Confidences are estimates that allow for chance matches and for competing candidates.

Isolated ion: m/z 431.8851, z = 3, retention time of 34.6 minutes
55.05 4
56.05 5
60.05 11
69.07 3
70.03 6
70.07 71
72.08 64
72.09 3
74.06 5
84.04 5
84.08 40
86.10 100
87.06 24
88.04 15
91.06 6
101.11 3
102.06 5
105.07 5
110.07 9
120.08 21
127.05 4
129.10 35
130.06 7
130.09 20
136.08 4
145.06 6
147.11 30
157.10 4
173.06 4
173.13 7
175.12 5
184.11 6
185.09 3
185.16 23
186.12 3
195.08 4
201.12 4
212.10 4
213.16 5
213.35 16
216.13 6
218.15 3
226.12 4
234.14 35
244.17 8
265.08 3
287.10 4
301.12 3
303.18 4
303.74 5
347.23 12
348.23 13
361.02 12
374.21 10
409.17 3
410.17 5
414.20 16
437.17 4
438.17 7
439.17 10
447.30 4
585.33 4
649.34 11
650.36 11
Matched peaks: 147.11: y1 | 74.06: y1 2+ | 218.15: y2 | 201.12: b2 | 129.10: y1-H2O | 130.09: y1-NH3 | 173.13: a2 | 60.05: imm S | 70.07: imm P | 84.04: imm E-H2O | 84.08: imm K-NH3 | 86.10: imm L/I | 87.06: imm N | 88.04: imm D | 101.11: imm K | 102.06: imm E | 136.08: imm Y
Candidate: LSYRDPENTAK
Conf.: 0.80
Precursor neutral mass: 1292.633 Da

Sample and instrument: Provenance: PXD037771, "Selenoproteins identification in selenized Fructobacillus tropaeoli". The sample was sourced from Fructobacillus tropaeoli. Conditions of this sample: strain: CRL 2034; material: cell-free extract; medium: MRSf; time: 24 h growth; extract: size-exclusion chromatography selenium peak fraction, trypsin digest. Digestion protease: trypsin. The instrument in this experiment was Q Exactive HF; ions were fragmented by HCD.